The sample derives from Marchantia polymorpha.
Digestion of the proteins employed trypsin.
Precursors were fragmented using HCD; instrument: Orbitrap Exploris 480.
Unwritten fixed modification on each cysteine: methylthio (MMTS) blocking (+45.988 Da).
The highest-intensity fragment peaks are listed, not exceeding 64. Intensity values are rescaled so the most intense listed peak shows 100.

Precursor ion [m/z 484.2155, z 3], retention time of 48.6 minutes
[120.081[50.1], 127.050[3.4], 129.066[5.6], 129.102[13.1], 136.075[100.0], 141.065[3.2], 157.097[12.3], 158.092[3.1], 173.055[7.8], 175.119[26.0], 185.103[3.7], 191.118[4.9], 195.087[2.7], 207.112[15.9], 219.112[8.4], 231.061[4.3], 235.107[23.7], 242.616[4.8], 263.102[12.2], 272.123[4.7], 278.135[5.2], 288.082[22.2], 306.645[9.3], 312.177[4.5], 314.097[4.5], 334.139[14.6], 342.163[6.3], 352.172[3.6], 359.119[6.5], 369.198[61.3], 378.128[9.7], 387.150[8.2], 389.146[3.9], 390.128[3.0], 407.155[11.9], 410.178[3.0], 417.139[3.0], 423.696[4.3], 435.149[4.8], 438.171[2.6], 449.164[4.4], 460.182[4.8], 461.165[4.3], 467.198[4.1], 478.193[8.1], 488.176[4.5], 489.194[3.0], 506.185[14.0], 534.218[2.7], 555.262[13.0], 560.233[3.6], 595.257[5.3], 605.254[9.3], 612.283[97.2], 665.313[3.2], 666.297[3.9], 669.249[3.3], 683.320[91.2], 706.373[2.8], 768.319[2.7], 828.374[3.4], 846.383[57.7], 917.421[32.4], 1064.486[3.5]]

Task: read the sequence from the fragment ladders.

The precursor's neutral mass is 1449.625 Da, given m/z 484.2155 and charge 3+.

The y ions, taken from the C-terminus, build up from water plus a proton (19.018):
y1 175.119: +156.101 = R
y2 312.177: +137.058 = H
y3 369.198: +57.021 = G
y? 555.262: +186.064 = a gap that fits W, or A + D, or E + G (order open)
y? 612.283: +57.021 = G
y? 683.320: +71.037 = A
y? 846.383: +163.063 = Y
y? 917.421: +71.038 = A
y? 1064.486: +147.065 = F
Spacing between the final y ion and MH+: 386.15 = a gap, not read here

Stepping through the b ions from the N-terminus, beginning from a proton (1.007):
b? 157.097: +156.090 = a gap that fits R, or G + V (order open)
b? 272.123: +115.026 = D
b? 387.150: +115.027 = D
b? 534.218: +147.068 = F
b? 605.254: +71.036 = A
b? 768.319: +163.065 = Y

So far the sequence reads (156.090 Da)DDFAYAG(186.064 Da)GHR, with masses in place of the unread parts.

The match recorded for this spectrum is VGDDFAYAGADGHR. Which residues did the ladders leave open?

156.090: VG, 156.090 by calculation
186.064: AD, 186.064 by calculation
Its calculated mass is 1449.627 Da, and the precursor gives 1449.625.

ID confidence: 0.99
Fragment matches:
y(1) 175.119
y(2) 312.177
y(3) 369.198
y(3)(2+) 185.103
y(4)(2+) 242.616
y(5) 555.262
y(5)(2+) 278.135
y(6) 612.283
y(6)(2+) 306.645
y(7) 683.320
y(7)(2+) 342.163
y(8) 846.383
y(8)(2+) 423.696
y(9) 917.421
y(10) 1064.486
b(2) 157.097
b(3) 272.123
b(4) 387.150
b(5) 534.218
b(6) 605.254
b(7) 768.319
y(1)-NH3 158.092
y(3)-NH3 352.172
y(4)-NH3 467.198
y(6)-NH3 595.257
y(7)-H2O 665.313
y(7)-NH3 666.297
y(8)-H2O 828.374
a(2) 129.102
internal-AG 129.066
internal-GD 173.055
internal-FA-CO 191.118
internal-GH 195.087
internal-AY-CO 207.112
internal-FA 219.112
internal-DD 231.061
internal-AY 235.107
internal-DF 263.102
internal-GDD 288.082
internal-DFA 334.139
internal-DDF 378.128
internal-GDDF 435.149
internal-DDFA 449.164
immonium F 120.081
immonium Y 136.075